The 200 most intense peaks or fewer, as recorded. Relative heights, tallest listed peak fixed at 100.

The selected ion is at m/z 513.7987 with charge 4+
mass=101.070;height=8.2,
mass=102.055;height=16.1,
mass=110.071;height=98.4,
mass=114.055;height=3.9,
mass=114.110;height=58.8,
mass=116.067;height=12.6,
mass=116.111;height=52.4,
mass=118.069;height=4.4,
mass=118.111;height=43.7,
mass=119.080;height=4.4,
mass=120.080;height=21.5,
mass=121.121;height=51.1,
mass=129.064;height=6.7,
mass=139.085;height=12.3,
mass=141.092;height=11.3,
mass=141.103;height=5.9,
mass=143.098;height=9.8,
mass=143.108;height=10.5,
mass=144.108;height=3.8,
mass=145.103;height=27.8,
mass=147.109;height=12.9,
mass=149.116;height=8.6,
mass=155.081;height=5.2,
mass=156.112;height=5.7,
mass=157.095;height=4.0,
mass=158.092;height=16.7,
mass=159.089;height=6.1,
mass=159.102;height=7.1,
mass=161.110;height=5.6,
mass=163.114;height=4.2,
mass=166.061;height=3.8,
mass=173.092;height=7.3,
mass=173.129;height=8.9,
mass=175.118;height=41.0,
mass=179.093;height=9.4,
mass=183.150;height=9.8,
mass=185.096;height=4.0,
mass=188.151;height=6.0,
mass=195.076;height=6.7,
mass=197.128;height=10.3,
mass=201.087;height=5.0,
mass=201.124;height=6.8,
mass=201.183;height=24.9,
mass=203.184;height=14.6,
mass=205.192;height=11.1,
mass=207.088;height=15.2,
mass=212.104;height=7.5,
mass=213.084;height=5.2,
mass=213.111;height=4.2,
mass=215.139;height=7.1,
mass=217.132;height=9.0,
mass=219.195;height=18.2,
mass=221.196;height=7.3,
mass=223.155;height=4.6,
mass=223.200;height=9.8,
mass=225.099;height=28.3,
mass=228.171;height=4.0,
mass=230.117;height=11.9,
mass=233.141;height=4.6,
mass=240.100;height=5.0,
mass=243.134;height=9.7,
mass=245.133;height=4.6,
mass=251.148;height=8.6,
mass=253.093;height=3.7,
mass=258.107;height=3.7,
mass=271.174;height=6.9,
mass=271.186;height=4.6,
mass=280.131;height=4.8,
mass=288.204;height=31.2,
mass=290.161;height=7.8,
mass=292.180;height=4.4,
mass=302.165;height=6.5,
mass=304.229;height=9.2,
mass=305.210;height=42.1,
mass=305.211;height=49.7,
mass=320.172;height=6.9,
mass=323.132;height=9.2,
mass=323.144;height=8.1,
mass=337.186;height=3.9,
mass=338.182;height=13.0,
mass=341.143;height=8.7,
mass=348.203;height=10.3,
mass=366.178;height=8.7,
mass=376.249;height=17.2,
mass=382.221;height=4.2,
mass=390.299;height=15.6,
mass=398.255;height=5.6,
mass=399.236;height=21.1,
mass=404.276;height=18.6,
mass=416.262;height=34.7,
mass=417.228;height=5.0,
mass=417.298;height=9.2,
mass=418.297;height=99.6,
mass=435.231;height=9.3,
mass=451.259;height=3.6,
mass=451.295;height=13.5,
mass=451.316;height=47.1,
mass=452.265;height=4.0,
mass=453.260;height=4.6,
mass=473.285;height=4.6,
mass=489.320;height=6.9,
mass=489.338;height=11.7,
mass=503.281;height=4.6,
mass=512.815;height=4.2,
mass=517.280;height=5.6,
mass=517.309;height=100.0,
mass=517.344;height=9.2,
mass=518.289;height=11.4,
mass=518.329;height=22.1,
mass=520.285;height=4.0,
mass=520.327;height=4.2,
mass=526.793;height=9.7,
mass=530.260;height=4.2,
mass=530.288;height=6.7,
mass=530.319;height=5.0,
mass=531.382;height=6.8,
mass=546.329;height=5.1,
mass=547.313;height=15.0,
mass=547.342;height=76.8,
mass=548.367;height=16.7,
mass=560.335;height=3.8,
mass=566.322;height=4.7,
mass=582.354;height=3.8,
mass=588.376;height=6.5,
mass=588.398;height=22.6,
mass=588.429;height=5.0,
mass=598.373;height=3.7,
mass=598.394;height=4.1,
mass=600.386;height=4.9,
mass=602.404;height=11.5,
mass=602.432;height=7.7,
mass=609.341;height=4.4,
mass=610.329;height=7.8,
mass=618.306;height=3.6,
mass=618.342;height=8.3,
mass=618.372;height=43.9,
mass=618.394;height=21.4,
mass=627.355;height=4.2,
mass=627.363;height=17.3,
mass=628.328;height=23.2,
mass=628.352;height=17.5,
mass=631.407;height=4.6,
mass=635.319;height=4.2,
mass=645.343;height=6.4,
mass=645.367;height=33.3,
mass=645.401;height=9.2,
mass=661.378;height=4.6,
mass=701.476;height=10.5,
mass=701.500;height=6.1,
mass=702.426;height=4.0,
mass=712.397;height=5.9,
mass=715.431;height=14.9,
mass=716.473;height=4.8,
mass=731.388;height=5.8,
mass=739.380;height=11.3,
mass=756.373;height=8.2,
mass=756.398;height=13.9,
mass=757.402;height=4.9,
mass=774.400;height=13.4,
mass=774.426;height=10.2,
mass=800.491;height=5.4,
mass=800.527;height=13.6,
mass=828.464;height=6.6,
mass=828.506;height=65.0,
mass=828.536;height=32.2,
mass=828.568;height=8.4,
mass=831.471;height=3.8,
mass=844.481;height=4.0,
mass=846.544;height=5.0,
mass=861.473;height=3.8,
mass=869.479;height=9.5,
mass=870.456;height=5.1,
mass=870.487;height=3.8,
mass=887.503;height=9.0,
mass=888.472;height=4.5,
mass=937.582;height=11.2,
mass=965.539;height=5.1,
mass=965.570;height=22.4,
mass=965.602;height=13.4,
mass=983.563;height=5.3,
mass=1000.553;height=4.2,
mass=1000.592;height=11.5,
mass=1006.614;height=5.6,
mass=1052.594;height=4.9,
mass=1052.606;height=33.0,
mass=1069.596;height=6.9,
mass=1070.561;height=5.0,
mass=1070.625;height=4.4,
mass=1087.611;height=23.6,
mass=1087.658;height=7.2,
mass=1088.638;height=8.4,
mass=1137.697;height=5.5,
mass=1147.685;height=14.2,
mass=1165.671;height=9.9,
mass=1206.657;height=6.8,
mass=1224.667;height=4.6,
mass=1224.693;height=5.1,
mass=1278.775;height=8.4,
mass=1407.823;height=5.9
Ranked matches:
#1 [+304.2054]-IEAPLHSLLEQTQLR, probability 0.99
Mods: an iTRAQ 8-plex tag on the N-terminus | Precursor error: -1.2 ppm | Cleavages seen: 14 of 14 | Organism: Felis catus | Measured neutral mass: 2051.166 Da | Order taken from the database: none
Peak annotations: 101.070 is immonium Q; 102.055 is immonium E; 110.071 is immonium H; 114.110 is tag reporter; 116.111 is tag reporter; 118.111 is tag reporter; 121.121 is tag reporter; 158.092 is y1-NH3; 173.092 is internal EA-CO; 173.129 is internal SL-CO; 175.118 is y1; 201.087 is internal EA; 201.124 is internal SL; 207.088 is internal HS-H2O; 215.139 is internal LE-CO; 223.155 is internal LH-CO; 225.099 is internal HS; 240.100 is internal EQ-H2O; 243.134 is internal LE; 251.148 is internal LH; 258.107 is internal EQ; 271.174 is y2-NH3; 288.204 is y2; 305.211 is tag ion; 320.172 is internal LHS-H2O; 338.182 is internal LHS; 348.203 is internal PLH; 390.299 is a1; 399.236 is y3-NH3; 416.262 is y3; 418.297 is b1; 517.309 is y4; 547.342 is b2; 618.372 is b3; 627.363 is y5-H2O; 645.367 is y5; 715.431 is b4; 756.398 is y6-H2O; 757.402 is y6-H2O isotope; 774.400 is y6; 828.506 is b5; 869.479 is y7-H2O; 870.456 is y7-NH3; 870.487 is y7-H2O isotope; 887.503 is y7; 937.582 is a6; 965.570 is b6; 983.563 is y8-NH3; 1000.592 is y8; 1052.606 is b7; 1069.596 is y9-H2O; 1087.611 is y9; 1137.697 is a8; 1147.685 is b8-H2O; 1165.671 is b8; 1206.657 is y10-H2O; 1224.667 is y10; 1278.775 is b9; 1407.823 is b10

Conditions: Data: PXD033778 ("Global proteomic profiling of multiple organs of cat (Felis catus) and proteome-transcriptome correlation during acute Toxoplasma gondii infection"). The sample comes from Felis catus. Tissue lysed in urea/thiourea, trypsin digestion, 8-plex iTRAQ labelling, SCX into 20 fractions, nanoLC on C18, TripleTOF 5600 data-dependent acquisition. The sample: time: 7 days post-infection. Proteolytic enzyme: trypsin. The mass spectrometer was TripleTOF 5600.